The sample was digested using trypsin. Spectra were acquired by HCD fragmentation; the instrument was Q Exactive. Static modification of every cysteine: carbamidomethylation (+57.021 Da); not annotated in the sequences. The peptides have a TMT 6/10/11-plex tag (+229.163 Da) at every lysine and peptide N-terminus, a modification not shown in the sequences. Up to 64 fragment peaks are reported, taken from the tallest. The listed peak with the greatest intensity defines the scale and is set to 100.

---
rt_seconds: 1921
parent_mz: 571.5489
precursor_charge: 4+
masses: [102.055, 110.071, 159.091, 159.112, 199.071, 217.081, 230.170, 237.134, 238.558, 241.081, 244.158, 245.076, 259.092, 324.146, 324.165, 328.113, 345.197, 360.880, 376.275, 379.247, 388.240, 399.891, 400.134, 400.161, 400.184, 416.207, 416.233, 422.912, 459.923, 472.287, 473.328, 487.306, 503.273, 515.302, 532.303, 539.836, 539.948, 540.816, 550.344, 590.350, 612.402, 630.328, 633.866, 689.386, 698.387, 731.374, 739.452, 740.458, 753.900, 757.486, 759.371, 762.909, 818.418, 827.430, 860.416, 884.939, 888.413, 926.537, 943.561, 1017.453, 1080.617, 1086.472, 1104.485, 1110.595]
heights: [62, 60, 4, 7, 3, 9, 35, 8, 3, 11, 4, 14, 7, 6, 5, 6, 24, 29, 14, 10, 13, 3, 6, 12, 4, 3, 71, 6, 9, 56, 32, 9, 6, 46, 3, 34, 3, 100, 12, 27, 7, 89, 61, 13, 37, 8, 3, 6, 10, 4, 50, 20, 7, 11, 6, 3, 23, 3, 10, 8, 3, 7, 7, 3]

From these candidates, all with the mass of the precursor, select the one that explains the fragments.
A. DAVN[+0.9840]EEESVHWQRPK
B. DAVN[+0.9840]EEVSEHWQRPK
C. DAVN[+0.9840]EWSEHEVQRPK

A
Matched fragment ions of the b and y series: 24 for A, 19 for B and 12 for C.

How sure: 0.99
Marked peaks:
immonium E 102.055
immonium H 110.071
immonium W 159.091
internal ES-H2O 199.071
internal ES 217.081
intact tag 230.170
internal VH 237.134
internal EE-H2O 241.081
internal N[+0.9840]E 245.076
internal EE 259.092
internal HW 324.146
internal SVH 324.165
b1 345.197
y6³⁺ 360.880
y1 376.275
y4²⁺ 379.247
a2 388.240
b2 416.233
y8³⁺ 422.912
y5²⁺ 472.287
y2 473.328
a3 487.306
b3 515.302
y6-NH3²⁺ 532.303
y6²⁺ 540.816
y7²⁺ 590.350
y3-NH3 612.402
b4 630.328
y8²⁺ 633.866
y9-H2O²⁺ 689.386
y9²⁺ 698.387
a5 731.374
y4-NH3 740.458
y10-H2O²⁺ 753.900
y4 757.486
b5 759.371
y10²⁺ 762.909
y11-H2O²⁺ 818.418
y11²⁺ 827.430
a6 860.416
y12²⁺ 884.939
b6 888.413
y5-NH3 926.537
y5 943.561
b7 1017.453
y6 1080.617
b8-H2O 1086.472
b8 1104.485